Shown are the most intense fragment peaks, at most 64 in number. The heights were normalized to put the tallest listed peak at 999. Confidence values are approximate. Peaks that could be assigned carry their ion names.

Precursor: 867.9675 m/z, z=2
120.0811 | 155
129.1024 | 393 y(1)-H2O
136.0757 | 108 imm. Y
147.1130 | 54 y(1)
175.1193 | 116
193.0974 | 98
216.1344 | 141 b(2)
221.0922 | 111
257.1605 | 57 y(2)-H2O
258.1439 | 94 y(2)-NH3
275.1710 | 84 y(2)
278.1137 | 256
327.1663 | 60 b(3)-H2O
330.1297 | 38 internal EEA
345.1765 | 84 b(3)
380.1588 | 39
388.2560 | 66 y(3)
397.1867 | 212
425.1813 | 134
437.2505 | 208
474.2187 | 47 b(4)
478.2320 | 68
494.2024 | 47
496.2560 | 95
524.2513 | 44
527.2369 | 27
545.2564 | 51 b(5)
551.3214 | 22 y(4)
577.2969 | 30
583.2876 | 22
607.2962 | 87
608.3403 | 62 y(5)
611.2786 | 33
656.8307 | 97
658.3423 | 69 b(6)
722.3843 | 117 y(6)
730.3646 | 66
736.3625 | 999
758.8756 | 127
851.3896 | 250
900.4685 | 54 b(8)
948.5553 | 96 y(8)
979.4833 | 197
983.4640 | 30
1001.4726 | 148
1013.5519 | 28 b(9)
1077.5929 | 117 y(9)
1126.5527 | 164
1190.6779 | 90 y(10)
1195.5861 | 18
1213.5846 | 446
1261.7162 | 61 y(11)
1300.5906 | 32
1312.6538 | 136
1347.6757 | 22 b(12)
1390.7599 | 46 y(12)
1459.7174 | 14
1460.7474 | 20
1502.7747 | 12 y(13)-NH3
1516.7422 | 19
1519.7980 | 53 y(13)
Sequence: SKEEALELINGYIQK
Confidence in the match: high
Mods: none; Molecular formula: C77H127N19O26; Theoretical neutral mass: 1733.9200 Da; Mass error: +0.3 ppm; Matched intensity: 32%; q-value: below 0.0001; Source protein: Peptidyl-prolyl cis-trans isomerase NIMA-interacting 1 (Pin1, Q9QUR7); Location: 83-97; Taxon: Mus musculus; Observed mass: 1733.920 Da

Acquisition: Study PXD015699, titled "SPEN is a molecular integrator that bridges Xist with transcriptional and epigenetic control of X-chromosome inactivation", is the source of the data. The sample is from Mus musculus. Conditions of this sample: material: nuclear extract; extract: GFP-trap immunoprecipitate. The enzyme used for digestion was trypsin. Fragmentation: HCD; instrument: Q Exactive HF-X.